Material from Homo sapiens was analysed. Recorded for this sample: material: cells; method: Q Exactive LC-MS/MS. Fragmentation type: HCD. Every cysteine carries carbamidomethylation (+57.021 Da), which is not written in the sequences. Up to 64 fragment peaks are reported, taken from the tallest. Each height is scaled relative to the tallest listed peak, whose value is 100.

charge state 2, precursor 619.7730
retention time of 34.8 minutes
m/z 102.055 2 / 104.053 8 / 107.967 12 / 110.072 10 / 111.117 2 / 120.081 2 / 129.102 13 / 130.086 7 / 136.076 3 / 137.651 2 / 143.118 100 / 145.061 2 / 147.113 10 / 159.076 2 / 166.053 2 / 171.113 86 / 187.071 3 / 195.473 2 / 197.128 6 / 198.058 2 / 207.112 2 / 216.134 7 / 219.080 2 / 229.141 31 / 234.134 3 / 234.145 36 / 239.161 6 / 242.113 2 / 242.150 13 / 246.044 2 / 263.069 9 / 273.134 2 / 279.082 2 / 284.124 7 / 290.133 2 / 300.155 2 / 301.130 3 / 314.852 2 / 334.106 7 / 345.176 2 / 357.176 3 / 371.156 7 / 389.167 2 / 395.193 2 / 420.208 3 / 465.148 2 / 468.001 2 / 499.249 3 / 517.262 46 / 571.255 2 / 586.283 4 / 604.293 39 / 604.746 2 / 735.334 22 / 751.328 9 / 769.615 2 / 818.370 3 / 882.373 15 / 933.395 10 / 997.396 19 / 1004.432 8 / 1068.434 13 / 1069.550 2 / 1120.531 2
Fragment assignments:
m/z 102.055: immonium E
m/z 104.053: immonium M
m/z 129.102: y1-H2O
m/z 130.086: y1-NH3
m/z 143.118: a2
m/z 147.113: y1
m/z 159.076: int. AD-CO
m/z 171.113: b2
m/z 187.071: int. AD
m/z 216.134: y2-H2O
m/z 219.080: int. MS
m/z 234.145: y2
m/z 242.113: int. SPG
m/z 242.150: b3
m/z 263.069: int. DM[+15.9949]
m/z 279.082: int. M[+15.9949]M
m/z 284.124: int. PGE
m/z 300.155: int. LAD
m/z 334.106: int. ADM[+15.9949]
m/z 345.176: y3-H2O
m/z 357.176: b4
m/z 371.156: int. SPGE
m/z 420.208: y4
m/z 465.148: int. ADM[+15.9949]M
m/z 499.249: y5-H2O
m/z 517.262: y5
m/z 571.255: b6-CH4SO
m/z 586.283: y6-H2O
m/z 604.293: y6
m/z 735.334: y7
m/z 818.370: y8-CH4SO
m/z 882.373: y8
m/z 933.395: y9-CH4SO
m/z 997.396: y9
m/z 1004.432: y10-CH4SO
m/z 1068.434: y10
Assignment: GLADM[+15.9949]MSPGESK (confidence 60%); GLADMM[+15.9949]SPGESK (confidence 40%)
Protein match: AT-rich interactive domain-containing protein 1B (ARID1B, Q8NFD5)
Location: 1082-1093